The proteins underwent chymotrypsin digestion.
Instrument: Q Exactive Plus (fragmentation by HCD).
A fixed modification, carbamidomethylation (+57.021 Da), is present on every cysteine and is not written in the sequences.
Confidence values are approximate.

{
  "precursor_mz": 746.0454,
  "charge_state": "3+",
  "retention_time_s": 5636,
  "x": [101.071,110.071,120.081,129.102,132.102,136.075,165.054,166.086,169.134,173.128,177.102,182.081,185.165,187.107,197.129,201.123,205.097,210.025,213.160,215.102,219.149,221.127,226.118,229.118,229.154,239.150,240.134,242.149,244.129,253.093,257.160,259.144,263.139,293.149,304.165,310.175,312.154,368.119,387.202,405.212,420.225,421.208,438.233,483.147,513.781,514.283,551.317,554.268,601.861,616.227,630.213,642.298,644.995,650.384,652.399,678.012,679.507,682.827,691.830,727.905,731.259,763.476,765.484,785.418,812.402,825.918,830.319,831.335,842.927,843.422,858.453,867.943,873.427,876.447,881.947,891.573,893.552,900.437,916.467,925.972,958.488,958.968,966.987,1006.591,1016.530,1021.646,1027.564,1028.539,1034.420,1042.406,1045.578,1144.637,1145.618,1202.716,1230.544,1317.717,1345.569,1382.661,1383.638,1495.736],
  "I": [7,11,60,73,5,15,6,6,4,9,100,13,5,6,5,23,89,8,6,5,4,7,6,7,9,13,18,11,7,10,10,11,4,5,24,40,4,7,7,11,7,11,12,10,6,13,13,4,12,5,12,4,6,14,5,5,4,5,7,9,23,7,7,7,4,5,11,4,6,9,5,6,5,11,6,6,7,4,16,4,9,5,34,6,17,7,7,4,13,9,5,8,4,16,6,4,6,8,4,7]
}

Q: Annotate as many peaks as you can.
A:
182.081,y1
310.175,y2
438.233,y3
551.317,y4
650.384,y5
763.476,y6
891.573,y7
1006.591,y8
1202.716,y10
601.861,y10^2+
727.905,y12^2+
785.418,y13^2+
842.927,y14^2+
916.467,y15^2+
966.987,y16^2+
644.995,y16^3+
1016.530,y17^2+
678.012,y17^3+
205.097,b2
304.165,b3
405.212,b4
1034.420,b9
1230.544,b11
1345.569,b12
843.422,b15^2+
293.149,y2-17
420.225,y3-18
421.208,y3-17
958.488,y16-17^2+
387.202,b4-18
177.102,a2
169.134,internal-PV-28
173.128,internal-VT-28
185.165,internal-IV-28
187.107,internal-VD-28
197.129,internal-PV
201.123,internal-VT
213.160,internal-IV
215.102,internal-VD
242.149,internal-LQ
244.129,internal-DK
253.093,internal-DH
257.160,internal-QK
312.154,internal-DPV
368.119,internal-DDH
483.147,internal-DDHD
652.399,internal-PVDKIV
101.071,immonium Q
110.071,immonium H
120.081,immonium F
136.075,immonium Y

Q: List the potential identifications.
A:
* GFVTFDDHDPVDKIVLQKY	99%